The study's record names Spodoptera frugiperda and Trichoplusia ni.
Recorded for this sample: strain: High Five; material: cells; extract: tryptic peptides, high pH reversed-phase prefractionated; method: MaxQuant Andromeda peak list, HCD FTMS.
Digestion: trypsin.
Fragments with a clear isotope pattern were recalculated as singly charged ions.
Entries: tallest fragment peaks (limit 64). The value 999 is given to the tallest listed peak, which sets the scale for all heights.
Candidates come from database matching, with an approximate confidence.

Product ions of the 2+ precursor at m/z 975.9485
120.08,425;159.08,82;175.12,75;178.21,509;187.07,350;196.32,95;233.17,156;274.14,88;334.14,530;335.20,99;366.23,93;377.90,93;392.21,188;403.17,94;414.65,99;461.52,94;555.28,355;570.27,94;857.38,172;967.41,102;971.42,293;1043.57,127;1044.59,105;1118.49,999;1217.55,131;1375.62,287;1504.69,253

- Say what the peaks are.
  m/z 1118.49: y10
m/z 334.14: b3
m/z 120.08: immonium F
m/z 555.28: y5
m/z 187.07: b2
m/z 971.42: y9
m/z 1375.62: y13
m/z 1504.69: y14
m/z 392.21: y4
m/z 857.38: y8
m/z 1217.55: y11
m/z 335.20: y3
m/z 159.08: a2

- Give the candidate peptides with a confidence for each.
  GEFIESAVFNGNMYGTSK - secure, 99%

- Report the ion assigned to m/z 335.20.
  m/z 335.20, ion y3, the last 3 residues (TSK), charge 1+.

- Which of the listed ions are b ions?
  b2 and b3.